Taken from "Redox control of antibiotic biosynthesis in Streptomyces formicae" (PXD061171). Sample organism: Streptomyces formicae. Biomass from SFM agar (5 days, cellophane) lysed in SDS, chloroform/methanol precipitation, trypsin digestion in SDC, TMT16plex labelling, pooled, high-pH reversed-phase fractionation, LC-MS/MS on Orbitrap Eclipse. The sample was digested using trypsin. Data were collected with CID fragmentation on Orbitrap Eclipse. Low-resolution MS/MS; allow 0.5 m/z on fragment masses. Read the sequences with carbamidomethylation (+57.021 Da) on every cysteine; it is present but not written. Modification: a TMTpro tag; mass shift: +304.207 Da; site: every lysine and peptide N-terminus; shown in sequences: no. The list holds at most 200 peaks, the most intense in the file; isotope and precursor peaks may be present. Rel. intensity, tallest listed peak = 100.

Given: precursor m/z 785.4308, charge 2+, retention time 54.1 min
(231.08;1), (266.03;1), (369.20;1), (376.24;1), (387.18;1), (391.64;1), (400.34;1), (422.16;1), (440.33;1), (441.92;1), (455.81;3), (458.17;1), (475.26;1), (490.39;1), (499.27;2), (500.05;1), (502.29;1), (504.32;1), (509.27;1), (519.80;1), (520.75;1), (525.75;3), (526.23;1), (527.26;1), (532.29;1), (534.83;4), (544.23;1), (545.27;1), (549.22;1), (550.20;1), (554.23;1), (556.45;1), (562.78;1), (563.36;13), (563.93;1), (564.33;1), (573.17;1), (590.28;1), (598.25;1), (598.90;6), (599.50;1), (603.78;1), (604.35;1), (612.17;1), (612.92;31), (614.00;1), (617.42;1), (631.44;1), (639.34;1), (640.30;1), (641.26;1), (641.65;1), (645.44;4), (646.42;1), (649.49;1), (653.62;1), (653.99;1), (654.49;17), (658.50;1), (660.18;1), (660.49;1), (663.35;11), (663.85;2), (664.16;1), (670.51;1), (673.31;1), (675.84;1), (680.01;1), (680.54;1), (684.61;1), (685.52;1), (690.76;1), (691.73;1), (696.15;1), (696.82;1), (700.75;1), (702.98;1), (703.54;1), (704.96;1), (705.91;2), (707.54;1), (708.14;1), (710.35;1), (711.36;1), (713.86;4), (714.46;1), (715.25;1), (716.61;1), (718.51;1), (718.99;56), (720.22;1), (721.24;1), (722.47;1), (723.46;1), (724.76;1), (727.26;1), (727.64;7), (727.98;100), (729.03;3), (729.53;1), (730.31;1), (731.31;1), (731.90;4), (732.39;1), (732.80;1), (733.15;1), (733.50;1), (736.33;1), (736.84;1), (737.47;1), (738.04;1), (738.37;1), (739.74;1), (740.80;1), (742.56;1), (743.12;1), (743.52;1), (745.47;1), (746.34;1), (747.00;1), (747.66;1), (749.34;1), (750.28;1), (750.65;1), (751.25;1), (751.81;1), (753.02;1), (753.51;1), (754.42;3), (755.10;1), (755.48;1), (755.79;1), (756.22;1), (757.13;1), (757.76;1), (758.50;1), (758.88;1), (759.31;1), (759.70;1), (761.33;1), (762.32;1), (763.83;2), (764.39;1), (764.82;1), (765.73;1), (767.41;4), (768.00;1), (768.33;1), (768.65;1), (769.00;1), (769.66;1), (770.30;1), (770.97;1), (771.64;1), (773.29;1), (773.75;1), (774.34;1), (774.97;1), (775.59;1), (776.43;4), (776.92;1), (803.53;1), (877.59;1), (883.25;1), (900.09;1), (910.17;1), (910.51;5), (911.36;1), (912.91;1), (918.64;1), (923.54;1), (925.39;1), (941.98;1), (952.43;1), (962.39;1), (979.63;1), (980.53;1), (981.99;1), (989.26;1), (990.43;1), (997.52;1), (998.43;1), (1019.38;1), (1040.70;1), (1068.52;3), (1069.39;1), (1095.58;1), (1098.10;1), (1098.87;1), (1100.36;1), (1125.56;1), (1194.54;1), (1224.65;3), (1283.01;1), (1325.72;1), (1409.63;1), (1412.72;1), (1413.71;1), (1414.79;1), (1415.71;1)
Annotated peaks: b4 645.44, b6 910.51, b6++ 455.81, b8 1068.52, b8++ 534.83, b9++ 563.36, b10 1224.65, b10++ 612.92, b11++ 663.35, b12++ 727.98, b11-H2O++ 654.49, b12-H2O++ 718.99, a5 754.42, prec-H2O++ 776.43, b4 13C 646.42, b6 13C 911.36, b8 13C 1069.39
Putative IDs: {"AVGLHQSAGVTEP": "very strong, 99%"}
PTMs: only the fixed ones | Formula: C62[13C]7H113N17[15N]2O22 | Precursor mass error: -0.8 ppm | Matched intensity: 68% | Bonds covered: 7 of 12 | Protein: Serine-protein kinase RsbW (KY5_4361, A0A291QCE6) | Protein positions: 50-62 | Stretches of unproven order: A1-L4, H5-Q6, S7-A8